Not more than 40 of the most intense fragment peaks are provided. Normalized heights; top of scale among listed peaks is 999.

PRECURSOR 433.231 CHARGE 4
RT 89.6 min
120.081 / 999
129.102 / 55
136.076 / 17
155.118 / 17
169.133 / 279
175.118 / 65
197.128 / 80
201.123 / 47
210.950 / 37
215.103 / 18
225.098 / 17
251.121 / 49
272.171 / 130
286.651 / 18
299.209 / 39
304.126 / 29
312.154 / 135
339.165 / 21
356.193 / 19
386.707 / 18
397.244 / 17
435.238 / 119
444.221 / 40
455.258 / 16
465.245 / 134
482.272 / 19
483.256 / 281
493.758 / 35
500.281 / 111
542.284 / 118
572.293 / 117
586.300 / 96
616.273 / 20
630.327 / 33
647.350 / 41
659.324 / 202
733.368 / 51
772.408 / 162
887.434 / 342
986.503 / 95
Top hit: KVASNFPVDLSHYPR
Confidence: firm
Chemical formula: C79H120N22O22
Share of listed intensity explained: 86%
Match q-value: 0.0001
Precursor neutral mass: 1728.895 Da
Order not fixed by the main ion series: K1-A3, S4-N5
Peak labels:
* 120.081 = imm(F)
* 136.076 = imm(Y)
* 169.133 = internal PV-CO
* 175.118 = y1
* 197.128 = internal PV
* 201.123 = internal LS
* 215.103 = internal VD
* 225.098 = internal SH
* 272.171 = y2
* 286.651 = y4++
* 299.209 = b3
* 312.154 = internal PVD
* 386.707 = y6++
* 435.238 = y3
* 444.221 = y7++
* 482.272 = b5-H2O
* 483.256 = b5-NH3
* 493.758 = y8++
* 500.281 = b5
* 542.284 = y9++
* 572.293 = y4
* 630.327 = b6-NH3
* 647.350 = b6
* 659.324 = y5
* 772.408 = y6
* 887.434 = y7
* 986.503 = y8

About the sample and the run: The protease here was trypsin. Instrument of acquisition: Q Exactive Plus.